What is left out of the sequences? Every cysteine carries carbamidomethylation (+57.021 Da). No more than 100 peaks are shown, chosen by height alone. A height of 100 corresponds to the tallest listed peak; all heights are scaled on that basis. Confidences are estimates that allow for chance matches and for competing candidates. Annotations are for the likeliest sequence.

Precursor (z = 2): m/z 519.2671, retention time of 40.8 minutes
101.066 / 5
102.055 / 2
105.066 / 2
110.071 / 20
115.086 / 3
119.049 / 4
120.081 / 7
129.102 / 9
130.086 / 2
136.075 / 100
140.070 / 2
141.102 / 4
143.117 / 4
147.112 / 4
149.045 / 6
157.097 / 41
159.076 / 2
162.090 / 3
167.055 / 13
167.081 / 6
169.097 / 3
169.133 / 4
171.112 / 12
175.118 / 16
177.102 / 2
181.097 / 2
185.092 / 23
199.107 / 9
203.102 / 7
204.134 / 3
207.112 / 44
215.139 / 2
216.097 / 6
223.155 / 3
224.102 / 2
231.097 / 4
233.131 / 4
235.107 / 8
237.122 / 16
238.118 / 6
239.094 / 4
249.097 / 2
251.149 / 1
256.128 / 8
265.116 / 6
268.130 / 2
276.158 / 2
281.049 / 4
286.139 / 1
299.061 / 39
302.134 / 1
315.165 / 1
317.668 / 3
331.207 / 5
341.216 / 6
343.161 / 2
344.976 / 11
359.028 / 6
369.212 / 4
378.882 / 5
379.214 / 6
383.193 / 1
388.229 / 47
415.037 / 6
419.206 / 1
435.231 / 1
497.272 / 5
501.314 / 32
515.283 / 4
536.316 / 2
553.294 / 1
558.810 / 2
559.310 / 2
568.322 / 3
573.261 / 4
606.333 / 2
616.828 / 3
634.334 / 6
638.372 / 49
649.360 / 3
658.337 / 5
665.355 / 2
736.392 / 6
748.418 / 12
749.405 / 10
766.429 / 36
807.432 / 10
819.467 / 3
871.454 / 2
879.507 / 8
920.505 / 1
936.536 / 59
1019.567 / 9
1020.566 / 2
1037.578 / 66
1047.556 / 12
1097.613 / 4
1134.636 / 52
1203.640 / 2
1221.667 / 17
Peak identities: 175.118 (y1 +R); 536.316 (y4 +FIT); 665.355 (y5 +E); 736.392 (y6 +A); 807.432 (y7 +A); 231.097 (b2 +TE); 302.134 (b3 +A); 203.102 (a2); 102.055 (Imm-E); 120.081 (Imm-F)
Top hit: TEAAEFITR [90%]
Molecular formula: C45H72N12O16
Calculated monoisotopic mass: 1036.5189 Da
Protein match: DNA polymerase I (polA, A0AA87NNY8)
Position in protein: 835-843
Precursor neutral mass: 1036.520 Da
Residues the ladder does not order: T1-E2, F6-T8
Likely also present: YAPSPTGLQHIGGVR (3+), giving 235.107 (b2); 331.207 (y3); 388.229 (y4); 501.314 (y5); 638.372 (y6); 766.429 (y7); 879.507 (y8); 936.536 (y9); 1037.578 (y10); 1134.636 (y11); 1221.667 (y12)

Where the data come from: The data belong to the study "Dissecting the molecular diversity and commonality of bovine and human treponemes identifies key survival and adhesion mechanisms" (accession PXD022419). The sample: material: cell pellet. The digesting enzyme was trypsin. MS used: Q Exactive.